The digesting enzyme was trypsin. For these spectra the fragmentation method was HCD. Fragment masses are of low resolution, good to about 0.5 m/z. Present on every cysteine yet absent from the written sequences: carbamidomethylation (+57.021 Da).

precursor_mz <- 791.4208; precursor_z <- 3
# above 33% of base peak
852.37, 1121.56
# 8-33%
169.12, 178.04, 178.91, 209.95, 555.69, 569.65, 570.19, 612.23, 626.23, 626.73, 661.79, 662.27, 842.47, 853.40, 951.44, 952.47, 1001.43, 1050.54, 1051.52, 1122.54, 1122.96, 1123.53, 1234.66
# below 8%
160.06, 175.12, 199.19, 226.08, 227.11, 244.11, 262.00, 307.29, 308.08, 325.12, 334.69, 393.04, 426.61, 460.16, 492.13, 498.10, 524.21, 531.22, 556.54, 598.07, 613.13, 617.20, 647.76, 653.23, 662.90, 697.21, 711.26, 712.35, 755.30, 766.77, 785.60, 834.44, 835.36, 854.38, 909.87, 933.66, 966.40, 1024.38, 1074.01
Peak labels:
| m/z | ion |
|---|---|
| 175.12 | y_1+ |
| 226.08 | b_2+ |
| 244.11 | y_2-H2O+ |
| 262.00 | y_2+ |
| 308.08 | b_3-NH3+ |
| 325.12 | b_3+ |
| 334.69 | y_6++ |
| 460.16 | y_4+ |
| 531.22 | y_5+ |
| 569.65 | b_10++ |
| 626.73 | b_11++ |
| 661.79 | b_12++ |
| 711.26 | b_13++ |
| 755.30 | y_7+ |
| 834.44 | y_8-H2O+ |
| 852.37 | y_8+ |
| 853.40 | y_8+ isotope |
| 951.44 | y_9+ |
| 952.47 | y_9+ isotope |
| 1001.43 | b_9+ |
| 1024.38 | y_19++ |
| 1050.54 | y_10+ |
| 1051.52 | y_10+ isotope |
| 1074.01 | y_20++ |
| 1121.56 | y_11+ |
| 1122.96 | y_21++ |
| 1234.66 | y_12+ |
Possible peptides:
* KPVTEAQSCHLAVVPSHAVVSR [high]
Modifications: only the fixed ones | Mass error: -1.0 ppm | Intensity explained: 58% | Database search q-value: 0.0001 | Observed mass: 2371.241 Da